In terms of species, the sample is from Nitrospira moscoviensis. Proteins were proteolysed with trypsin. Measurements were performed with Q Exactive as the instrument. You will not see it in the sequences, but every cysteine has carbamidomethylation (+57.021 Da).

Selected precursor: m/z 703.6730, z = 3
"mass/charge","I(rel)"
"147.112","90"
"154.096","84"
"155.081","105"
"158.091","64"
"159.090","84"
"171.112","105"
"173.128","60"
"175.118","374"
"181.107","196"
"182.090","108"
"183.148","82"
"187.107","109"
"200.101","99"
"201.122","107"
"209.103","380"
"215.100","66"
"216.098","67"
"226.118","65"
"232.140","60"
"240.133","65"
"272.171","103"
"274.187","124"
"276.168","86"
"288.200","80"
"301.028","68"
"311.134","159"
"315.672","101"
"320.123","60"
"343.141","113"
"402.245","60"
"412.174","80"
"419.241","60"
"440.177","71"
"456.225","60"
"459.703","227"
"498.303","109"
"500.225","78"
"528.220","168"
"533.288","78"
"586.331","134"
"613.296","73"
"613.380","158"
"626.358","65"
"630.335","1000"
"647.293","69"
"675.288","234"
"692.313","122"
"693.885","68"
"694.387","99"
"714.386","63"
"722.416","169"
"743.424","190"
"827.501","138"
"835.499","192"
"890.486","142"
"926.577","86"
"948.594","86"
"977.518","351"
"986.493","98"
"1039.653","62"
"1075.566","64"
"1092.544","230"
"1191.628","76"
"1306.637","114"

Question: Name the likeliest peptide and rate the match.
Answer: HADGFFKDVDSFLPMNLR - 0.99

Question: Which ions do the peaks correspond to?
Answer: 175.118 (y1), 288.200 (y2), 402.245 (y3), 533.288 (y4), 630.335 (y5), 315.672 (y5²⁺), 743.424 (y6), 890.486 (y7), 977.518 (y8), 1092.544 (y9), 1191.628 (y10), 1306.637 (y11), 986.493 (y17²⁺), 209.103 (b2), 528.220 (b5), 675.288 (b6), 459.703 (b8²⁺), 158.091 (y1-NH3), 181.107 (a2), 500.225 (a5), 647.293 (a6), 187.107 (int DV-CO), 215.100 (int DV), 276.168 (int FK), 320.123 (int DGF), 343.141 (int PMN), 456.225 (int LPMN)

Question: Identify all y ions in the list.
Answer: y1, y2, y3, y4, y5, y6, y7, y8, y9, y10, y11 and y17.

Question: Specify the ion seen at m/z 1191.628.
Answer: Peak at m/z 1191.628, assigned y10: the last 10 residues (VDSFLPMNLR), charge 1+.

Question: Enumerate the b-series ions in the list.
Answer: b2, b5, b6 and b8.